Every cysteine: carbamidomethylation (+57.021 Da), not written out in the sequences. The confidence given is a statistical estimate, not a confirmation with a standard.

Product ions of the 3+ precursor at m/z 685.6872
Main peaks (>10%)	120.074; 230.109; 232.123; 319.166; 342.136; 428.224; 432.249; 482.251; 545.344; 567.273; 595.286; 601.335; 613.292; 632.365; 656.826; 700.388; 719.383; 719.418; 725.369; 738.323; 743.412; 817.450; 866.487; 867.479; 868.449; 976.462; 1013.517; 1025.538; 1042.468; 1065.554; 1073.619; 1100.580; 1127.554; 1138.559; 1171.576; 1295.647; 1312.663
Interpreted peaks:
| m/z | ion |
|---|---|
| 230.109 | b2 |
| 432.249 | y4 |
| 545.344 | y5 |
| 613.292 | b5-NH3 |
| 632.365 | y6 |
| 656.826 | y12^2 |
| 719.418 | y7 |
| 743.412 | b6 |
| 866.487 | y8 |
| 1100.580 | y10 |
| 1171.576 | b10-H2O |
| 1295.647 | y12-NH3 |
| 1312.663 | y12 |
Peptide matches:
  QTLTWIPDSFFSSLLSGR [strong]
Modified residues: none
Chemical formula: C95H143N23O28
Monoisotopic mass: 2054.0473 Da
Mass error: -3.7 ppm
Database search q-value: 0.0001
Taxon: Homo sapiens
Observed mass: 2054.040 Da
Order not fixed by the main ion series: Q1-T2, L3-I6, P7-D8, S9-F10, L15-R18

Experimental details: Species: Homo sapiens. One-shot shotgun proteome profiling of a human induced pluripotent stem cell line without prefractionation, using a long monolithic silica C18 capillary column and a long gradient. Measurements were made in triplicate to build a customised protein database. Experimental condition: strain: 201B7 induced pluripotent stem cell line (passage 32); material: cell lysate tryptic digest. Proteolysis was carried out with trypsin. Analysis was carried out on TripleTOF 5600.